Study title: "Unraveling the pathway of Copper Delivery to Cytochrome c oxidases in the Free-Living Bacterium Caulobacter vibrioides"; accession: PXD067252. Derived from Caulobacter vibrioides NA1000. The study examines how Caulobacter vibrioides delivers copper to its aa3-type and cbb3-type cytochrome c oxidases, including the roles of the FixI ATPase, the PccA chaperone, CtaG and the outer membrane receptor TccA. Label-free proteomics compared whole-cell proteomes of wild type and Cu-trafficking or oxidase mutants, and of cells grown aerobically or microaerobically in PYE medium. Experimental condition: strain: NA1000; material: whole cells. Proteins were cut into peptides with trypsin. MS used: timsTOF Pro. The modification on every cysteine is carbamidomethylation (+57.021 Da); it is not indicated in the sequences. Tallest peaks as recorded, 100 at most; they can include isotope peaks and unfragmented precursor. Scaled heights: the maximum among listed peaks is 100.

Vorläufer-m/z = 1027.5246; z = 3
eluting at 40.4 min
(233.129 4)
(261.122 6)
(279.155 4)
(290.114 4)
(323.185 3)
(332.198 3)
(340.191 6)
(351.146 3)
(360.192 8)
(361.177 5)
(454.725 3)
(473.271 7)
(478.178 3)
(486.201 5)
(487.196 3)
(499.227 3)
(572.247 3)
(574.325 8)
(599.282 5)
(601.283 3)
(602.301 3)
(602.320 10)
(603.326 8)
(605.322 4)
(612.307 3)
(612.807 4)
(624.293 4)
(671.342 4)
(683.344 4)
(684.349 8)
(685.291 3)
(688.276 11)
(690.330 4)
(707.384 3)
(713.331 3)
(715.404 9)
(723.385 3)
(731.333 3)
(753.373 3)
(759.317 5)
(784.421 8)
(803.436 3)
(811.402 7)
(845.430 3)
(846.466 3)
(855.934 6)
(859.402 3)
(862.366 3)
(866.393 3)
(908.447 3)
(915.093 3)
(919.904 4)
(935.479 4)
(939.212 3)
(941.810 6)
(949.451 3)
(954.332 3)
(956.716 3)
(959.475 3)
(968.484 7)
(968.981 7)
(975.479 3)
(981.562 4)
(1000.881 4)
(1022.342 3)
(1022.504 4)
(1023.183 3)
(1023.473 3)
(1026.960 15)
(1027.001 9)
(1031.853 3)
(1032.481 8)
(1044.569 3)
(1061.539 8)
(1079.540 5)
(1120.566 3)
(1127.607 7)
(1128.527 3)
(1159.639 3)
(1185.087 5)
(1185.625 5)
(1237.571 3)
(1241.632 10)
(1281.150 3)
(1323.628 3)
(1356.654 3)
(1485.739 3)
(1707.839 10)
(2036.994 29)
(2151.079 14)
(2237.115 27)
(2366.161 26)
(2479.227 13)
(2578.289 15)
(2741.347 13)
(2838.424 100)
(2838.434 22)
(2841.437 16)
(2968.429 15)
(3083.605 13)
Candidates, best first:
  IEPYVIESITTQGGQQIFQHQPPQGER	probable
Formula: C136H210N38O44
Mass error: +5.1 ppm
Backbone bonds with an ion: 12 of 26
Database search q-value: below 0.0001
Organism: Caulobacter vibrioides
Precursor neutral mass: 3079.552 Da
Order not shown by the fragments: I1-E2, S8-I9, T11-I17, F18-H20, P22-Q24, G25-R27
Fragment ions:
y25 2838.424
y18 2036.994
y20 2237.115
y21 2366.161
y23 2578.289
y24 2741.347
y22 2479.227
b5 602.320
b6 715.404
a5 574.325
internal PYV 360.192
y7 811.402
b10-H2O 1127.607
y17++ 968.484
y17++ M+1 968.981
b3 340.191
internal PY 261.122
y3 361.177
internal PY-CO 233.129
y6 683.344
y23-NH3++ 1281.150
y17-H2O++ 959.475
b9 1044.569
y10++ 612.307